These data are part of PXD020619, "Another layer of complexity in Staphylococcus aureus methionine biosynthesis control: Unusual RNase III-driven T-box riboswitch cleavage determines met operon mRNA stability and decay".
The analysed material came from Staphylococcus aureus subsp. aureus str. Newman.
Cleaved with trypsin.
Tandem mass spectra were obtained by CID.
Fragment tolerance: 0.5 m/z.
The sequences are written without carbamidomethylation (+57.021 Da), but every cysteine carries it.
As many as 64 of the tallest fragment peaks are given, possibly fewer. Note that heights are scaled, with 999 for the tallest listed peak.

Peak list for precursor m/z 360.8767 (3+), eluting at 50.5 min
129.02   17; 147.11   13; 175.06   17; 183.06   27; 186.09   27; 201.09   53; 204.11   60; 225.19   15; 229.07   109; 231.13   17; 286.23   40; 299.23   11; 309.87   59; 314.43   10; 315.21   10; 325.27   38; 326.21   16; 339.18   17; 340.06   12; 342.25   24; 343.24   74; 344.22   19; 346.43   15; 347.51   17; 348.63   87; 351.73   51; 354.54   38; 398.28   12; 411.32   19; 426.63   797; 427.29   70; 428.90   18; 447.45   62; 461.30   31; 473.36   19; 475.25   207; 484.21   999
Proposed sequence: IDGVVK[Label:13C(6)15N(2)]FER[Label:13C(6)15N(4)] - 99%
Mods: a heavy SILAC label on K6 and a heavy SILAC label on R9; Calculated mass: 1079.6094 Da; Precursor error: -1.1 ppm; Matched intensity: 74%; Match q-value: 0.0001; Protein: Large ribosomal subunit protein bL27 (rpmA, A6QHI7); Position in protein: 71-79; Species: Staphylococcus aureus; Neutral mass: 1079.608 Da; Order not fixed by the main ion series: I1-D2, V5-K6, F7-R9
Explained peaks:
129.02   17 = ?; 147.11   13 = ?; 175.06   17 = ?; 183.06   27 = ?; 186.09   27 = ?; 201.09   53 = a2; 204.11   60 = ?; 225.19   15 = ?; 229.07   109 = b2; 231.13   17 = ?; 286.23   40 = b3; 299.23   11 = ?; 309.87   59 = ?; 314.43   10 = ?; 315.21   10 = ?; 325.27   38 = ?; 326.21   16 = ?; 339.18   17 = ?; 340.06   12 = ?; 342.25   24 = ?; 343.24   74 = ?; 344.22   19 = ?; 346.43   15 = ?; 347.51   17 = ?; 348.63   87 = y5++; 351.73   51 = ?; 354.54   38 = ?; 398.28   12 = ?; 411.32   19 = ?; 426.63   797 = y7++; 427.29   70 = ?; 428.90   18 = ?; 447.45   62 = ?; 461.30   31 = y3; 473.36   19 = ?; 475.25   207 = y8-H2O++; 484.21   999 = b5 or y8++